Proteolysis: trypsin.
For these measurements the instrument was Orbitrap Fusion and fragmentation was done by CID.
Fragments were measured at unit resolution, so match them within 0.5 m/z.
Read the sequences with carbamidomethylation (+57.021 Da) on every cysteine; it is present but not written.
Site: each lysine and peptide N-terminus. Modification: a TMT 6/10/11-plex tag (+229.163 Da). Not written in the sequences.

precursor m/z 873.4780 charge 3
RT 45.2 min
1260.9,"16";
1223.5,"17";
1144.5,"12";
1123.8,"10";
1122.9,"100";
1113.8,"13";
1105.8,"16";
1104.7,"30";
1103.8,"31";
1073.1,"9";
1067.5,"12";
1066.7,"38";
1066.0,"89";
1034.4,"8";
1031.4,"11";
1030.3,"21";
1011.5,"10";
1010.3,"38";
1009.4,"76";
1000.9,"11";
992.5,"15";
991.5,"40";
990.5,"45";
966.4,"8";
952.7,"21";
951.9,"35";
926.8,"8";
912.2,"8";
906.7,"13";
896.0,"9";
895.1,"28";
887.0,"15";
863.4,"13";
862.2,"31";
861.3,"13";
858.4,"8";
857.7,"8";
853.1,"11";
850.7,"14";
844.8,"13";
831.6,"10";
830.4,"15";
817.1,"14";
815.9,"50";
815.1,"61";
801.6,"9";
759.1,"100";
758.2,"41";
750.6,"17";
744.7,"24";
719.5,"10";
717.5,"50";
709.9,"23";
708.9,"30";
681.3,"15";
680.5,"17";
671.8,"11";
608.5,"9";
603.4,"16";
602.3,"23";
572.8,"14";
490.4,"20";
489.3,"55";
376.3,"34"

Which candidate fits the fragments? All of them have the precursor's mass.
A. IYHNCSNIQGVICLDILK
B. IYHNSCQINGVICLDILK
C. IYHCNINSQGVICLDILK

It's C: IYHCNINSQGVICLDILK. How many b and y ions match? 16 for A, 16 for B and 18 for C.

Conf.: 0.99
Assignments:
mz,ion
376.3,y1
489.3,y2
490.4,y2+i
572.8,b7^2
602.3,y3
680.5,b9^2
708.9,b10^2
717.5,y4
758.2,b11^2
815.1,b12^2
830.4,y5
831.6,y5+i
895.1,b13^2
951.9,b14^2
990.5,y6
1009.4,b15^2
1030.3,b6
1031.4,b6+i
1066.0,b16^2
1103.8,y7
1144.5,b7